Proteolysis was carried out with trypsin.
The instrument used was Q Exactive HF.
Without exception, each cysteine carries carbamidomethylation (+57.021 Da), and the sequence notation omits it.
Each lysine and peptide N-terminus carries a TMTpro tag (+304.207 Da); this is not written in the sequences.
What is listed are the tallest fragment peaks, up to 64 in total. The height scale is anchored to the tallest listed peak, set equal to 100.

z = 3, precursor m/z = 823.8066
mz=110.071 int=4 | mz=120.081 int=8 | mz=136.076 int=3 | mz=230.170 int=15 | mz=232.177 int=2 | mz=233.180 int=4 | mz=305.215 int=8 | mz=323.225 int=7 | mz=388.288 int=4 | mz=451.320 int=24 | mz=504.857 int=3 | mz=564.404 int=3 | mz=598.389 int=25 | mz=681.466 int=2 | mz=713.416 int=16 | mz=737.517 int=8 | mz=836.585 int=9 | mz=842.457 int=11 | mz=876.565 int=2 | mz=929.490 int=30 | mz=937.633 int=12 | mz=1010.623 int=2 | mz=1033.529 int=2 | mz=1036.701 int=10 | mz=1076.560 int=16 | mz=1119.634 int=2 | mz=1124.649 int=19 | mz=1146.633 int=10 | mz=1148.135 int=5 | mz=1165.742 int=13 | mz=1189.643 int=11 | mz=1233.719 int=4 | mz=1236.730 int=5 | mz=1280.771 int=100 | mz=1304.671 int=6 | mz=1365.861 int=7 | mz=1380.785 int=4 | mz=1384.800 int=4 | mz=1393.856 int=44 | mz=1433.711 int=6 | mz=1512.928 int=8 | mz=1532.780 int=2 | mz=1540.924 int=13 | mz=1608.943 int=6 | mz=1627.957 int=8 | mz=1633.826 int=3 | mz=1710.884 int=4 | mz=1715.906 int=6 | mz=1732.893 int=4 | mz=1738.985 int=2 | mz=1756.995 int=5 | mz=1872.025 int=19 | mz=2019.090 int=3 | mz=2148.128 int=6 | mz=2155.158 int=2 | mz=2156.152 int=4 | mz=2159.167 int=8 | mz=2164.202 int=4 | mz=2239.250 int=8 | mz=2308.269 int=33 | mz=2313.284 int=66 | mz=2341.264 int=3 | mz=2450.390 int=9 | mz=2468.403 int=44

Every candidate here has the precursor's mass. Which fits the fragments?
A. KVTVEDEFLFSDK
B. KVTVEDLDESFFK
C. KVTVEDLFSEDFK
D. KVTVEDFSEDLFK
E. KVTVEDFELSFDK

The answer is C. Series b and y, matched ions: 14 for A, 18 for B, 24 for C, 16 for D and 16 for E.

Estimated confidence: 99%
Annotation:
y(1)+ 451.320
y(2)+ 598.389
y(3)+ 713.416
y(4)+ 842.457
y(5)+ 929.490
y(6)+ 1076.560
y(7)+ 1189.643
y(8)+ 1304.671
y(9)+ 1433.711
y(10)+ 1532.780
y(11)+ 1633.826
y(12)+ 1732.893
b(1)+ 737.517
b(2)+ 836.585
b(3)+ 937.633
b(4)+ 1036.701
b(5)+ 1165.742
b(6)+ 1280.771
b(7)+ 1393.856
b(8)+ 1540.924
b(9)+ 1627.957
b(10)+ 1756.995
b(11)+ 1872.025
b(12)+ 2019.090
b(10)-H2O+ 1738.985
a(7)+ 1365.861
a(8)+ 1512.928
imm(F) 120.081
cleaved tag 305.215